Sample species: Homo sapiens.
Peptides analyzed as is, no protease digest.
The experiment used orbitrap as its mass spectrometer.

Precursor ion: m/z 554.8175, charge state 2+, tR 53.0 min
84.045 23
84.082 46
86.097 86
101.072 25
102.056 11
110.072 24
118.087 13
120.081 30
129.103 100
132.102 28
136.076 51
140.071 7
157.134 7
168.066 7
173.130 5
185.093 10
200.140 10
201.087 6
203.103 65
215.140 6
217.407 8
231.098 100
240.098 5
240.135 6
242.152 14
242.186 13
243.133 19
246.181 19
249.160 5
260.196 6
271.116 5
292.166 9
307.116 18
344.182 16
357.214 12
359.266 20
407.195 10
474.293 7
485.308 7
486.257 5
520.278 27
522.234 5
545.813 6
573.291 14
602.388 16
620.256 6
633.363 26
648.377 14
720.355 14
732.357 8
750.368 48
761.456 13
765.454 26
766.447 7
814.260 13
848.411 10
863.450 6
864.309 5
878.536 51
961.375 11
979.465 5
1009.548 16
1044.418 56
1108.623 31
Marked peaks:
231.098	b2
86.097	immonium L/I
203.103	a2
878.536	y7
136.076	immonium Y
750.368	b6
84.082	immonium K-NH3
1108.623	precursor
520.278	internal IYKD
765.454	y6
84.045	immonium E-H2O
359.266	y3
246.181	y2
243.133	internal EI
602.388	y5
344.182	b3
118.087	y1
242.186	internal IK
357.214	internal KDI
102.056	immonium E
407.195	internal YKD
292.166	internal YK
732.357	b6-H2O
485.308	internal KDIK
474.293	y4
863.450	b7
215.140	internal EI-CO
545.813	precursor-H2O++
ID: TEIYKDIKV (confidence 99%)
Mods: none; Molecular formula: C51H85N11O16; Calculated monoisotopic mass: 1107.6176 Da; Mass error: +2.6 ppm; Matched intensity: 58%; From protein: Receptor-type tyrosine-protein phosphatase mu (PTPRM, P28827); Order taken from the database: T1-E2